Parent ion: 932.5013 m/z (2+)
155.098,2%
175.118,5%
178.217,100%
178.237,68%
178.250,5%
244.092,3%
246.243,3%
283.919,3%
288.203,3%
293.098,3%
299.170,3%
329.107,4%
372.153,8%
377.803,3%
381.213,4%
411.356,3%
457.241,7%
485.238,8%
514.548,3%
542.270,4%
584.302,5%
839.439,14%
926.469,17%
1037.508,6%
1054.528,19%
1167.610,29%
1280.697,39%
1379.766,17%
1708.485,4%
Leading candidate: ADQGLVILQSPTVGYFR
Est. probability: 98%
Error: -0.5 ppm; Explained intensity: 43%; Cleavages seen: 9 of 16; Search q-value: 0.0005; Stretches of unproven order: A1-G4, P11-V13, G14-F16
Fragment assignments:
155.098,2% unassigned
175.118,5% y1
178.217,100% unassigned
178.237,68% unassigned
178.250,5% unassigned
244.092,3% DQ internal
246.243,3% unassigned
283.919,3% unassigned
288.203,3% unassigned
293.098,3% unassigned
299.170,3% QGL internal
329.107,4% unassigned
372.153,8% b4
377.803,3% unassigned
381.213,4% unassigned
411.356,3% unassigned
457.241,7% a5
485.238,8% b5
514.548,3% unassigned
542.270,4% y4
584.302,5% b6
839.439,14% y7
926.469,17% y8
1037.508,6% y9-NH3
1054.528,19% y9
1167.610,29% y10
1280.697,39% y11
1379.766,17% unassigned
1708.485,4% unassigned

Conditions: Species: Arabidopsis thaliana. Experimental condition: strain: Col-0; method: IP-MS, 140 min gradient, Orbitrap. Digestion enzyme: trypsin. Fragmentation type: HCD.